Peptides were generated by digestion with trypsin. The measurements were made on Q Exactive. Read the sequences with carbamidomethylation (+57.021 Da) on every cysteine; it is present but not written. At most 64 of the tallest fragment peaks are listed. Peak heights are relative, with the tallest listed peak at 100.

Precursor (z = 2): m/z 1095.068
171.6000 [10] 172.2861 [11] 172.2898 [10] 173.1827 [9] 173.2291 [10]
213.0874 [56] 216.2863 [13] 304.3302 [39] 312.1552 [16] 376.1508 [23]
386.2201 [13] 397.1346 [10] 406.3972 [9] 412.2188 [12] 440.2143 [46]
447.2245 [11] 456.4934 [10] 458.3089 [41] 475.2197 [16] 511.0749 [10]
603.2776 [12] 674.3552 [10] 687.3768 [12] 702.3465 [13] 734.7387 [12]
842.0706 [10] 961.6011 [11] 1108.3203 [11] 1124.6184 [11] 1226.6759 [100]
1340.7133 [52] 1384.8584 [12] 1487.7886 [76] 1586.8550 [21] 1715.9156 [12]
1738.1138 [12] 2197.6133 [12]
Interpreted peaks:
458.3089 y4
687.3768 y6 +ND
1226.6759 y11
1340.7133 y12 +N
1487.7886 y13 +F
1586.8550 y14 +V
376.1508 b3 +YPD
475.2197 b4 +V
603.2776 b5 +Q
702.3465 b6 +V
447.2245 a4
674.3552 a6
213.0874 int(PD)
312.1552 int(PDV)
440.2143 int(PDVQ)
Sequence: YPDVQVFNPSEILNDLVAR
Match probability: 0.90
Runners-up: nothing close
Modified residues: none; Molecular formula: C99H153N25O31; Intensity explained: 65%; Cleavages seen: 8 of 18; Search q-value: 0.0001